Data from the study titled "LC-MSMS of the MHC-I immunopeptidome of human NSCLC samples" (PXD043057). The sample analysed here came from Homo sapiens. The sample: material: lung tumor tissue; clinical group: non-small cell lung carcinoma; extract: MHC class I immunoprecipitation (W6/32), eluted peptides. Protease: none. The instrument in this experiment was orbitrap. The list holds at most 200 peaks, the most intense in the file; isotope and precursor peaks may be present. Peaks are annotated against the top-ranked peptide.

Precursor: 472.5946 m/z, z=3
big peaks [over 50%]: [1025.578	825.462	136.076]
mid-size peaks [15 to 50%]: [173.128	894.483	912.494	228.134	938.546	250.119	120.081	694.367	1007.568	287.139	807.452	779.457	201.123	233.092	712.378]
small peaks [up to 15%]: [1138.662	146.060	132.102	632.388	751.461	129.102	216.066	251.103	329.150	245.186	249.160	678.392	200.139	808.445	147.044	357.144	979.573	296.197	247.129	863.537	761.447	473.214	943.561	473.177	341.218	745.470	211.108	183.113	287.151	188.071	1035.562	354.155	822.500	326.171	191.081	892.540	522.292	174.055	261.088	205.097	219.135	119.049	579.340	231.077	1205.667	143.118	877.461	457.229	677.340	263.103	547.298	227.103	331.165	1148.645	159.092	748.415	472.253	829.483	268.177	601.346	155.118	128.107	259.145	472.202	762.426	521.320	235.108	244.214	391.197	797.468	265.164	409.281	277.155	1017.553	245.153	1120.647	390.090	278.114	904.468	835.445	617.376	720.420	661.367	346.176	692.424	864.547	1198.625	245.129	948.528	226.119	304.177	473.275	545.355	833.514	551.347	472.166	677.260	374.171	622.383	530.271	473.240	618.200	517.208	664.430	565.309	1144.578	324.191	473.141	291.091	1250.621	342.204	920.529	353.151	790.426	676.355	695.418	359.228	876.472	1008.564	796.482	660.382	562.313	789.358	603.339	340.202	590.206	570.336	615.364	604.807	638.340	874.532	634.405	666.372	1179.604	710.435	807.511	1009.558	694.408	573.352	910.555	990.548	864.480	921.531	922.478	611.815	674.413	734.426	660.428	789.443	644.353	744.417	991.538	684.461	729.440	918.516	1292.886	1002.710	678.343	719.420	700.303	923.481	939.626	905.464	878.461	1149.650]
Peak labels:
120.081 immonium F
132.102 y1+
136.076 immonium Y
173.128 internal-LS-CO
183.113 internal-LS-H2O
201.123 internal-LS
235.108 internal-FD-CO
247.129 y2+
249.160 internal-YL-CO
250.119 a2+
261.088 b2-NH3+
263.103 internal-FD
277.155 internal-YL
278.114 b2+
304.177 internal-FR
374.171 b3-NH3+
391.197 b3+
522.292 y4+
545.355 internal-IFRK
547.298 internal-RKFD
579.340 internal-FRKF
660.382 y5-H2O+
661.367 y5-NH3+
678.392 y5+
807.452 y6-H2O+
825.462 y6+
876.472 b7-H2O+
877.461 b7-NH3+
878.461 b7-NH3+ M+1
894.483 b7+
920.529 y7-H2O+
921.531 y7-H2O+ M+1
938.546 y7+
1007.568 y8-H2O+
1008.564 y8-H2O+ M+1
1025.578 y8+
1120.647 y9-H2O+
1138.662 y9+
Proposed sequence: NYLSIFRKFDL
How sure: almost certain
Other contenders: none found
Mods: none
Chemical formula: C68H102N16O17
Error: +0.8 ppm
Matched intensity: 52%
Backbone bonds with an ion: 8 of 10
Taxon: Homo sapiens
Measured neutral mass: 1414.762 Da
Order not shown by the fragments: N1-Y2, K8-F9